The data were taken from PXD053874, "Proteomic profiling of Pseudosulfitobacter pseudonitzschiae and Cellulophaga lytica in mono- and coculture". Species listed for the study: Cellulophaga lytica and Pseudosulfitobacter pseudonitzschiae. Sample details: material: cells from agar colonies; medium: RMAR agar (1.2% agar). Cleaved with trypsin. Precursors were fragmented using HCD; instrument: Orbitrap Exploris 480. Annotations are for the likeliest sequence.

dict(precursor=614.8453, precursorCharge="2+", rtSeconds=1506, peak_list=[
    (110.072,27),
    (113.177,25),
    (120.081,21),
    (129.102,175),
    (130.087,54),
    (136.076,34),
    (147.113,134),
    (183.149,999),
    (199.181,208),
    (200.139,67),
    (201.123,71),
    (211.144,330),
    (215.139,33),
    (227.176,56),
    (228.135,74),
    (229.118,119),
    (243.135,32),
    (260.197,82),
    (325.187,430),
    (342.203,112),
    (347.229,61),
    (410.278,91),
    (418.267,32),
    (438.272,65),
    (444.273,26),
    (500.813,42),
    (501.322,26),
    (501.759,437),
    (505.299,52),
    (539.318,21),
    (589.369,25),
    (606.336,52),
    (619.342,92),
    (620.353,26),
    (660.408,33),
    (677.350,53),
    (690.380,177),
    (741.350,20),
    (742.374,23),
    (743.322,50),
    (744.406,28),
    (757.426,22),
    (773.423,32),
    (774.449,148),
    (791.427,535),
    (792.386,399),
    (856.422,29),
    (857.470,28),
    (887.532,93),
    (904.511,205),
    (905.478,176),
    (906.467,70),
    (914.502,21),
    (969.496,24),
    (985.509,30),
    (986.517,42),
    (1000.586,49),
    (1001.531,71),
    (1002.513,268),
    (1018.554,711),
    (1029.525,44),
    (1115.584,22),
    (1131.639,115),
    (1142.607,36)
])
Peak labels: 501.759 -> y_9++, 792.386 -> y_7, 1002.513 -> y_9, 199.181 -> a_2, 129.102 -> y_1-H2O, 147.113 -> y_1, 260.197 -> y_2, 227.176 -> b_2, 130.087 -> y_1-NH3, 677.350 -> y_6, 606.336 -> parent-NH3++, 969.496 -> b_9, 1115.584 -> y_10
Peptide matches:
  LIPIDSNSEIK, probability 98%
Molecular formula: C54H93N13O19
Precursor error: +4.0 ppm
Matched intensity: 26%